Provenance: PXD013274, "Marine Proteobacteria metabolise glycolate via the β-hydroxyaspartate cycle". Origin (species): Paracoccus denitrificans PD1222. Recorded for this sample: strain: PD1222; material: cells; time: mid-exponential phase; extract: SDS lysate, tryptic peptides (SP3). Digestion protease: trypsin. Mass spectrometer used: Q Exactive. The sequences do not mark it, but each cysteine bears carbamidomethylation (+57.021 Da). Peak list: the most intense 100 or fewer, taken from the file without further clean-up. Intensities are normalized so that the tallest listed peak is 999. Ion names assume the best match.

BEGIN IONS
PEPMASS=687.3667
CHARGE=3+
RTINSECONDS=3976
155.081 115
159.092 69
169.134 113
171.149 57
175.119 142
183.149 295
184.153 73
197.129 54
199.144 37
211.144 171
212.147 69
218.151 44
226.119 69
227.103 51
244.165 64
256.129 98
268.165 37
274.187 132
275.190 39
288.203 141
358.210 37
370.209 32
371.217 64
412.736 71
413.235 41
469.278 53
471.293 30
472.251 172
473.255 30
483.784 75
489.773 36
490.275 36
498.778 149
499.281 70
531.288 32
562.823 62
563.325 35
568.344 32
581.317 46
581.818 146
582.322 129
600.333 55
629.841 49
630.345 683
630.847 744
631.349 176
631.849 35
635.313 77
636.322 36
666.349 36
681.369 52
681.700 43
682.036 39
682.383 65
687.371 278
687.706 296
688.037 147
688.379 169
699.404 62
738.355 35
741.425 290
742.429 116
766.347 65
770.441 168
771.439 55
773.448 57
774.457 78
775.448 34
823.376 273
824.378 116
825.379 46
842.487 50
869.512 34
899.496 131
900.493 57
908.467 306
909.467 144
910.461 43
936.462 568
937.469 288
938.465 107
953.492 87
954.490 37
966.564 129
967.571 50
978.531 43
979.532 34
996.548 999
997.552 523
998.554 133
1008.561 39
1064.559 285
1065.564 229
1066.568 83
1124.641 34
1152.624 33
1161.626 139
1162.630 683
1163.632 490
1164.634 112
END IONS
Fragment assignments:
155.081 → internal PG
175.119 → y1
183.149 → internal PL-CO
184.153 → internal PL-CO 13C
211.144 → internal PL
256.129 → internal PGT
288.203 → y2
371.217 → y6++
412.736 → y7-H2O++
413.235 → y7-H2O++ 13C
472.251 → b4
473.255 → b4 13C
489.773 → y9-H2O++
490.275 → y9-H2O++ 13C
498.778 → y9++
499.281 → y9++ 13C
531.288 → y4
562.823 → y10++
563.325 → y10++ 13C
635.313 → b5
636.322 → b5 13C
681.369 → parent-H2O+++
681.700 → parent-H2O+++ 13C
682.036 → parent-H2O+++ 13C2
687.371 → parent+++
687.706 → parent+++ 13C
688.037 → parent+++ 13C2
738.355 → a6
741.425 → y6
742.429 → y6 13C
766.347 → b6
823.376 → b7
824.378 → b7 13C
825.379 → b7 13C2
899.496 → y8
900.493 → y8 13C
908.467 → a8
909.467 → a8 13C
936.462 → b8
937.469 → b8 13C
938.465 → b8 13C2
978.531 → y9-H2O
979.532 → y9-H2O 13C
996.548 → y9
997.552 → y9 13C
998.554 → y9 13C2
1064.559 → b9
1065.564 → b9 13C
1066.568 → b9 13C2
1124.641 → y10
Matches: {"RSLDYMGLKPGTPLNEIR": "fairly confident"}
Mods: none
Formula: C90H150N26O27S
Precursor error: -4.9 ppm
Intensity explained: 57%
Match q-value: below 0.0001
Source protein: 3-isopropylmalate dehydratase large subunit (leuC, A1B513)
Protein positions: 329-346
Organism: Paracoccus denitrificans
Measured neutral mass: 2059.078 Da